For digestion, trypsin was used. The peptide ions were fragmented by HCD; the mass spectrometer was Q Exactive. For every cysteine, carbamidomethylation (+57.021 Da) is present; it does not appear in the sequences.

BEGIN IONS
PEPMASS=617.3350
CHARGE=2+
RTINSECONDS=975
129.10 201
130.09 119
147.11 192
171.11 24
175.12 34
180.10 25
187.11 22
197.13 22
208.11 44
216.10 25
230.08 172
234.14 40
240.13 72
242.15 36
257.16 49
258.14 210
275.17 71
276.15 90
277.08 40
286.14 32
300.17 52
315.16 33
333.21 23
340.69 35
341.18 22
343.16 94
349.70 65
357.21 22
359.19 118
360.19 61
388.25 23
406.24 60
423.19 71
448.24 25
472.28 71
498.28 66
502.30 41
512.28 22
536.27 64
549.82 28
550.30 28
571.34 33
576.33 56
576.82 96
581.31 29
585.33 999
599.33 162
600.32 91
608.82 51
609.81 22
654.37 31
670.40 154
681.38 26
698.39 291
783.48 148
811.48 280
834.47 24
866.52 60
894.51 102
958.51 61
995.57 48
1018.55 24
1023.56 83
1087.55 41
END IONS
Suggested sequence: RGVANTVLM[Oxidation]EK (0.99)
Mods: oxidation on M9 | Formula: C51H92N16O17S | Monoisotopic mass: 1232.6547 Da | Mass error: +0.6 ppm | Share of listed intensity explained: 73% | Cleavages seen: 6 of 10 | Order not shown by the fragments: R1-N5
Peak labels:
y1 147.11
y2 276.15
y3 423.19
y4 536.27
b5 498.28
b6 599.33
b6^2 300.17
b7 698.39
b7^2 349.70
b8 811.48
b8^2 406.24
b9 958.51
b10 1087.55
y1-H2O 129.10
y1-NH3 130.09
y2-H2O 258.14
y3-CH4SO 359.19
y4-CH4SO 472.28
y6-NH3^2 360.19
b6-H2O 581.31
b7-NH3 681.38
b7-H2O^2 340.69
b7-NH3^2 341.18
b9-CH4SO 894.51
b10-CH4SO 1023.56
a7 670.40
a8 783.48
prec-CH4SO^2 585.33
prec-NH3^2 608.82
NTV internal 315.16